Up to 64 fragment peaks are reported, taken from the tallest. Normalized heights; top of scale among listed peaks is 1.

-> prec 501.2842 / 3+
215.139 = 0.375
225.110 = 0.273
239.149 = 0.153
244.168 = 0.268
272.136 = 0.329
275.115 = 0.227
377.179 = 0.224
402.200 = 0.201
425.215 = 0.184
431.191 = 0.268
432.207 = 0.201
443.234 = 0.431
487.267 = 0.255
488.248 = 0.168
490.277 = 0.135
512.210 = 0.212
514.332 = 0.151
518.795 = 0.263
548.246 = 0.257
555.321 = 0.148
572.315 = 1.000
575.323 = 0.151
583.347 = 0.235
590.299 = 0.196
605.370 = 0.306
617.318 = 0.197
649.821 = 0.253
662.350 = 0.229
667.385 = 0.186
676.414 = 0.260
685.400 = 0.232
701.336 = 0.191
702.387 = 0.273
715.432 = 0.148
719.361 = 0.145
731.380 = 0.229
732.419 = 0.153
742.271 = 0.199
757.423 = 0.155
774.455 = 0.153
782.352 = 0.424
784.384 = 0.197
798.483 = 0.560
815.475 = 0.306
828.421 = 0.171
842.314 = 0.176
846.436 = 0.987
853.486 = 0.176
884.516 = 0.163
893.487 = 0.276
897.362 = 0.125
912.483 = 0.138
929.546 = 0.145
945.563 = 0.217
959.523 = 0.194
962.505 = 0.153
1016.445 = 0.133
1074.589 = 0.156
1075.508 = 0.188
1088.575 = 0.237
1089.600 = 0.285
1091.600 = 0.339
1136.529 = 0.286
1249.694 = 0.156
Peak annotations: 244.168 (y2) | 572.315 (y5) | 667.385 (y6-H2O) | 685.400 (y6) | 798.483 (y7) | 945.563 (y8) | 1089.600 (y10)
Proposed sequence: AVEIGSFLLGRDPK
Confidence: very likely, 90%
Modified residues: none; Calculated monoisotopic mass: 1500.8300 Da; Precursor error: +0.5 ppm; Share of listed intensity explained: 17%; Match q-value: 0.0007; Source protein: Tryptophanase (tnaA, Q8XB34); Species: Escherichia coli; Measured neutral mass: 1500.831 Da; Residues whose order the peaks leave open: A1-I4, G5-S6, G10-D12, P13-K14

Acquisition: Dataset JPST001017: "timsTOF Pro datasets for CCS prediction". Sample from Escherichia coli. Recorded for this sample: run type: fraction series; extract: tryptic digest, SCX StageTip fractionation; fraction: SCX fraction 2. Protease: trypsin. The instrument was timsTOF Pro.